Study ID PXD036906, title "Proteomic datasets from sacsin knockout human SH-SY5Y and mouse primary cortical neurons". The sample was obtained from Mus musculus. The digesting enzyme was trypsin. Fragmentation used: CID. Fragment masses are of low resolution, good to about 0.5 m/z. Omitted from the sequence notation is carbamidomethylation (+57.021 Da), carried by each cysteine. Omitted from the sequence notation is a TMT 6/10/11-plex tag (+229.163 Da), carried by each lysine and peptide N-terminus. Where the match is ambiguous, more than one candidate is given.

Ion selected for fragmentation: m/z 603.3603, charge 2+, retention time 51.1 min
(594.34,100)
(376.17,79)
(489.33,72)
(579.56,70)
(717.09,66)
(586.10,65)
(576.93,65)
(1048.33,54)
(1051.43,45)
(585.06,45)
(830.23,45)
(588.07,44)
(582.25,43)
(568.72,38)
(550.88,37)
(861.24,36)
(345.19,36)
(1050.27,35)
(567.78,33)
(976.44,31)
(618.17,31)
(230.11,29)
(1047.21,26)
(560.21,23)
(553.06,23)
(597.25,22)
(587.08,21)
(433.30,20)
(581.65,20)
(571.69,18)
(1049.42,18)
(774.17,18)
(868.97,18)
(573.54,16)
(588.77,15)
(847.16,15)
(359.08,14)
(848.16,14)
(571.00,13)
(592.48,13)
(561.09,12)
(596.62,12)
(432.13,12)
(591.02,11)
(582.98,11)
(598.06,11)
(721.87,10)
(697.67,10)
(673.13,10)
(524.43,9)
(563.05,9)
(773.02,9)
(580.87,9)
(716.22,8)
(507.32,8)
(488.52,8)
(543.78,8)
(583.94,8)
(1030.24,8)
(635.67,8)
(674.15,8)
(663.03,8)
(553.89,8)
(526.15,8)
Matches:
- DSGVEIK, 98%
Modified residues: only the fixed ones
Intensity explained: 33%
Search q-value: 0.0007
Protein: Bromodomain-containing protein 8 (Brd8, Q8R3B7)
Measured neutral mass: 1204.706 Da
Fragment assignments:
376.17,y1 +K
489.33,y2 +I
618.17,y3 +E
774.17,y5 +GV
861.24,y6 +S
345.19,b1 +D
432.13,b2 +S
588.07,b4 +GV
830.23,b6 +EI
359.08,y1-NH3 or y4++
717.09,y4 or b5
594.34,precursor-H2O++